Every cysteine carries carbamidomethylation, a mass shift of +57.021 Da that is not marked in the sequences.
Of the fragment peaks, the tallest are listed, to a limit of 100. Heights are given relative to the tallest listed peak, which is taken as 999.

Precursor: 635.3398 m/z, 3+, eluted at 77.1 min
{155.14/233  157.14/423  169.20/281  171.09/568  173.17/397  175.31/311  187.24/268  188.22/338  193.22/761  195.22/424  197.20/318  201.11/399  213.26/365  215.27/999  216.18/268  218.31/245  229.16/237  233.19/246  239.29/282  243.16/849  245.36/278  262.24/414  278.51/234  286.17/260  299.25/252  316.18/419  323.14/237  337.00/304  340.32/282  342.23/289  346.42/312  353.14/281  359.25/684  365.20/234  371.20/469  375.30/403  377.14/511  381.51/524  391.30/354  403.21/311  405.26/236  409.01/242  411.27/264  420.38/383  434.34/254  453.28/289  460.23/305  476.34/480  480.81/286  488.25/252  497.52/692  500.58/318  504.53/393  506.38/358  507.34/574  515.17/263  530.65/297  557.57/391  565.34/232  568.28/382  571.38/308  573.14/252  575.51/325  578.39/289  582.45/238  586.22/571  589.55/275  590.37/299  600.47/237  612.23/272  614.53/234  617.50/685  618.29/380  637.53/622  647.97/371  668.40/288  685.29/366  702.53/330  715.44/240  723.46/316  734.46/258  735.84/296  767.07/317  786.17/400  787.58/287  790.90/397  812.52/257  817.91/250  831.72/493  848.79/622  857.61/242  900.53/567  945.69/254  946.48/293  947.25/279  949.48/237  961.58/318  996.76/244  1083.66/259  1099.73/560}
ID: LEQM[+15.9949]ISQIDKLEDVVK
Probability correct: 95%
Modified residues: oxidation on M4
Formula: C82H142N20O29S
Monoisotopic mass: 1902.9972 Da
Error: +0.2 ppm
Neutral mass: 1902.998 Da
Marked peaks:
- 460.23: y4
- 702.53: y6
- 945.69: y8
- 637.53: y11(2+)
- 831.72: y14(2+)
- 243.16: b2
- 371.20: b3
- 229.16: y2-NH3
- 812.52: y7-H2O
- 353.14: b3-H2O
- 215.27: a2

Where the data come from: Proteins were digested with trypsin. Fragmentation technique: HCD. The fragment scans are low resolution (about ±0.5 m/z).